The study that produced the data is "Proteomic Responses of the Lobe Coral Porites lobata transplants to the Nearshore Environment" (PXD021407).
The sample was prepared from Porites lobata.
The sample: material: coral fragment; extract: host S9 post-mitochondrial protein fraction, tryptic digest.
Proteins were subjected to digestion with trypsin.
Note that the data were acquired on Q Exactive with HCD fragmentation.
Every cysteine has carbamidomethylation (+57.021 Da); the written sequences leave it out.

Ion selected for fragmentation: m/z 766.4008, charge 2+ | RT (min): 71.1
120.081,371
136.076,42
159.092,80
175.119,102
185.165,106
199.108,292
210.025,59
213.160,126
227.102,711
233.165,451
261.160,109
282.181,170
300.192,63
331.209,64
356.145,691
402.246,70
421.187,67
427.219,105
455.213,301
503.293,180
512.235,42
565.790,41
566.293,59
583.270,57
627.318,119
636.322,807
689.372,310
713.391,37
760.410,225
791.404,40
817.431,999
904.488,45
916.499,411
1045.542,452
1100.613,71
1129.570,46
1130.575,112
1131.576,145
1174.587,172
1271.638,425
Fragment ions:
| m/z | ion |
|---|---|
| 175.119 | y1 |
| 331.209 | y3 |
| 402.246 | y4 |
| 503.293 | y5 |
| 689.372 | y6 |
| 760.410 | y7 |
| 817.431 | y8 |
| 916.499 | y9 |
| 1045.542 | y10 |
| 1174.587 | y11 |
| 1271.638 | y12 |
| 636.322 | y12 2+ |
| 261.160 | b2 |
| 627.318 | y12-H2O 2+ |
| 233.165 | a2 |
| 199.108 | internal PE-CO |
| 227.102 | internal PE |
| 356.145 | internal PEE |
| 455.213 | internal PEEV |
| 512.235 | internal PEEVG |
| 583.270 | internal PEEVGA |
| 120.081 | imm. F |
| 159.092 | imm. W |
Shortlist:
1. FLPEEVGAWTAGVR (high, 99%)
PTMs: none
Calculated monoisotopic mass: 1530.7831 Da
Error: +2.6 ppm
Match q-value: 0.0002
Protein match: EF-hand domain-containing protein (PLOB_00033679, A0ABN8P1D0)
Stretches of unproven order: F1-L2, G12-V13